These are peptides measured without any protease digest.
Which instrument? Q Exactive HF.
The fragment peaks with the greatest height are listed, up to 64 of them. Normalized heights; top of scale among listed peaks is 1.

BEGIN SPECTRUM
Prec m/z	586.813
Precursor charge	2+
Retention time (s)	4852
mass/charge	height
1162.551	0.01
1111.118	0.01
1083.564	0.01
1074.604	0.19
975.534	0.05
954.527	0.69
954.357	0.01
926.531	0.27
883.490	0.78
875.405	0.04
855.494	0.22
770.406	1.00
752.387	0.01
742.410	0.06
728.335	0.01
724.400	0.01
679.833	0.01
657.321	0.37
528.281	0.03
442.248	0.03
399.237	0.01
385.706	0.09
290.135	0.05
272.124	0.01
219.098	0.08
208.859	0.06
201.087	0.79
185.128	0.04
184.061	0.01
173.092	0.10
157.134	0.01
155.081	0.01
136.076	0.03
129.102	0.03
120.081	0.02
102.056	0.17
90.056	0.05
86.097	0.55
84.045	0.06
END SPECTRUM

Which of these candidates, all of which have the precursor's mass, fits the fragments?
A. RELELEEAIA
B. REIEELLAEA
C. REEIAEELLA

B, sequence REIEELLAEA. Matching b and y ions: 6 for A, 12 for B and 3 for C.

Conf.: 99%
Peak identities: 84.045 -> Imm-E-H2O | 86.097 -> Imm-L/I | 90.056 -> y1 | 102.056 -> Imm-E | 157.134 -> internal LA-CO | 185.128 -> internal LA | 201.087 -> y2-H2O | 219.098 -> y2 | 272.124 -> y3-H2O | 290.135 -> y3 | 385.706 -> b6 2+ | 399.237 -> b3 | 442.248 -> b7 2+ | 528.281 -> b4 | 657.321 -> b5 | 742.410 -> a6 | 770.406 -> b6 | 855.494 -> a7 | 883.490 -> b7 | 926.531 -> a8 | 954.527 -> b8 | 1083.564 -> b9